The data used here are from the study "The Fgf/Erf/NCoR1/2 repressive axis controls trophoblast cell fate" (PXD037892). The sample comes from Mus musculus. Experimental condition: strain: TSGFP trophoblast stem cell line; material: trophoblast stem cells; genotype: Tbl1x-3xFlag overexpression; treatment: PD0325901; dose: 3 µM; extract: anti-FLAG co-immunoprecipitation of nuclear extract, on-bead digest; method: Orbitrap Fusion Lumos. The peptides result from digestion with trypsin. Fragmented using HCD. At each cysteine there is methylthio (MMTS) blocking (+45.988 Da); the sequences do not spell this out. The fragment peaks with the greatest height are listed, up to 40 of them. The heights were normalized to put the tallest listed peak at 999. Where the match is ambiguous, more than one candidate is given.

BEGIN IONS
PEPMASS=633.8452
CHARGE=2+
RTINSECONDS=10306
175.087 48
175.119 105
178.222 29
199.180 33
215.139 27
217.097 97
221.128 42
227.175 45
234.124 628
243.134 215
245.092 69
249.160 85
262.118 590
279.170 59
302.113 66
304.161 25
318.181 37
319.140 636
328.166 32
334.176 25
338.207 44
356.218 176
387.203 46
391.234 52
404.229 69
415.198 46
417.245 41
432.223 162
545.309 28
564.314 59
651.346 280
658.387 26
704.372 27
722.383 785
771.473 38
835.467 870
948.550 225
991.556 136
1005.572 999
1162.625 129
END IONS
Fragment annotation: 175.12: y1, 304.16: y2, 417.25: y3, 564.31: y4, 651.35: y5, 722.38: y6, 835.47: y7, 948.55: y8, 1005.57: y9, 262.12: b2, 319.14: b3, 432.22: b4, 545.31: b5, 704.37: y6-H2O, 245.09: b2-NH3, 302.11: b3-NH3, 415.20: b4-NH3, 234.12: a2, 404.23: a4, 199.18: internal LI-CO, 215.14: internal LE-CO, 227.18: internal LI, 243.13: internal LE, 318.18: internal FGL
Ranking: {"NFGLIASFLER": "99%"}
Modified residues: none
Molecular formula: C59H91N15O16
Matched intensity: 85%
Bonds covered: 9 of 10
From protein: Nuclear receptor corepressor 2 (Ncor2, Q9WU42)
Location: 450-460
Taxon: Mus musculus
Measured neutral mass: 1265.676 Da
Order not fixed by the main ion series: N1-F2